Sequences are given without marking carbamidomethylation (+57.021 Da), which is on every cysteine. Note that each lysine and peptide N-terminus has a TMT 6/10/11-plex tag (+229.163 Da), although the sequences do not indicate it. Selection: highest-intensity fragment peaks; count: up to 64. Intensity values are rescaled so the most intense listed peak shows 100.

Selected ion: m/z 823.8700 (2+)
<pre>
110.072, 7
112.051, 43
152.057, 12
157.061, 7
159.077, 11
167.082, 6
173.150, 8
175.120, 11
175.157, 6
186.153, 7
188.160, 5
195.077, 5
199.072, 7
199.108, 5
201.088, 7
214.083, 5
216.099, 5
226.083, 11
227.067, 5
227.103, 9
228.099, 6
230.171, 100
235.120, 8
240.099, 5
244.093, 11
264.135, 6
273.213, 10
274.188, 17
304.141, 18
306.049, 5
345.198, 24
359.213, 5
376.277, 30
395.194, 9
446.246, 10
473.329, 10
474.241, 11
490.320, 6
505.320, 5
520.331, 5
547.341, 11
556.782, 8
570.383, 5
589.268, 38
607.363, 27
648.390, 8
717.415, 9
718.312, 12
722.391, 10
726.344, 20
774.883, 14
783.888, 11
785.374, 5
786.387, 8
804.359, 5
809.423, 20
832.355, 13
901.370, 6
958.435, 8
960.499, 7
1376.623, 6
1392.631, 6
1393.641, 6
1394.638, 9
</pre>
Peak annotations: 376.277 (y1 +K), 490.320 (y2 +N), 547.341 (y3 +G), 648.390 (y4 +T), 345.198 (b1 +D), 474.241 (b2 +E), 589.268 (b3 +D), 718.312 (b4 +E), 832.355 (b5 +N), 717.415 (y5-98), 359.213 (y5-98^2), 960.499 (y7-98), 901.370 (b6-98), 446.246 (a2), 804.359 (a5), 774.883 (parent-98^2), 230.171 (intact tag)
Likeliest peptide: DEDENS(ph)TGNK
Certainty: highly likely
Alternatives: none
Modifications: phosphorylation on S6
Elemental formula: C57[13C]8H106N15[15N]2O30P
Mass error: +1.0 ppm
Backbone bonds with an ion: 9 of 9
Species: Mus musculus
Neutral mass: 1645.725 Da
Residues the ladder does not order: none

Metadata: Source species: Mus musculus. The study examines signaling changes underlying beta-cell dysfunction in obese diabetic db/db mice and their recovery toward a normal phenotype when moved from a hyperglycemic to a euglycemic environment. Pancreatic islets from db/db and wild-type mice were profiled by TMT-based quantitative phosphoproteomics and sialylated N-glycopeptide proteomics. The sample: strain: C57BL/6J; material: pancreatic islets.